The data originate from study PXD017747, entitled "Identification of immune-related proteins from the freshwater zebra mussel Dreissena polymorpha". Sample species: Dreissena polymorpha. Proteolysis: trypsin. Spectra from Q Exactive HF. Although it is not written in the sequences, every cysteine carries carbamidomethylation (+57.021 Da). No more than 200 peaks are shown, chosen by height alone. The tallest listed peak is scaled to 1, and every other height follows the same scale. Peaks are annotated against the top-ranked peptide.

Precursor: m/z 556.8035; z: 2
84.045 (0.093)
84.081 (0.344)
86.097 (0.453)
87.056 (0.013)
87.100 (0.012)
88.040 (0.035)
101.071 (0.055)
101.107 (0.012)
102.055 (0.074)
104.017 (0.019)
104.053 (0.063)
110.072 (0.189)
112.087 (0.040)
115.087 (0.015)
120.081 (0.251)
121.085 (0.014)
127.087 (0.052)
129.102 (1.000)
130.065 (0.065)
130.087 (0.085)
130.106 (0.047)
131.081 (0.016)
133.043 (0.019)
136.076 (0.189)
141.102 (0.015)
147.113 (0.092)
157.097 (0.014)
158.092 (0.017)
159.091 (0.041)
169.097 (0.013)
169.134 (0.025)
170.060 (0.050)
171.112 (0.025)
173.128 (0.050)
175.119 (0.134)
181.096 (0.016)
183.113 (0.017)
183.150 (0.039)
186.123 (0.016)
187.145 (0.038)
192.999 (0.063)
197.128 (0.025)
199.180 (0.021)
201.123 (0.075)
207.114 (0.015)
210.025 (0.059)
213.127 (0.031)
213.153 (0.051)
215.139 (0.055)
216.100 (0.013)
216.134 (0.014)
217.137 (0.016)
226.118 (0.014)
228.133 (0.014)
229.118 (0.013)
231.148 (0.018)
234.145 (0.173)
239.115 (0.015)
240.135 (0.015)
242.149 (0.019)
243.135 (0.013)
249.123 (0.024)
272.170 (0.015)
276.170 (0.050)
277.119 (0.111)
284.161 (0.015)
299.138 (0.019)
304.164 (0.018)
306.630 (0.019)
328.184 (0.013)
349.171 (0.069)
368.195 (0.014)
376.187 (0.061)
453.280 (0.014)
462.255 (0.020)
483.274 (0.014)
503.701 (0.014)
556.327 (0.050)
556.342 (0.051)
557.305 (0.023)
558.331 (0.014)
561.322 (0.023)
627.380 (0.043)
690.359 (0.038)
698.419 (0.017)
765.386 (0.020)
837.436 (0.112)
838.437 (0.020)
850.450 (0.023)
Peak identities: Imm-E-H2O (84.045) | Imm-K-NH3 (84.081) | Imm-L/I (86.097) | Imm-L/I M+1 (87.100) | Imm-D (88.040) | Imm-K (101.107) | Imm-E (102.055) | Imm-F (120.081) | Imm-F M+1 (121.085) | y1-H2O (129.102) | y1-NH3 (130.087) | y1-H2O M+1 (130.106) | y1 (147.113) | y2-H2O (216.134) | y2 (234.145) | b2 (276.170) | VID internal (328.184) | y3 (349.171) | FEV internal (376.187) | y4 (462.255) | y8²⁺ (483.274) | y5 (561.322) | y6 (690.359) | y7 (837.436) | y7 M+1 (838.437)
Possible peptides:
#1 FKFEVIDSK [99%]
PTMs: none; Precursor error: +1.0 ppm; Cleavages seen: 8 of 8; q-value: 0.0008; Measured neutral mass: 1111.592 Da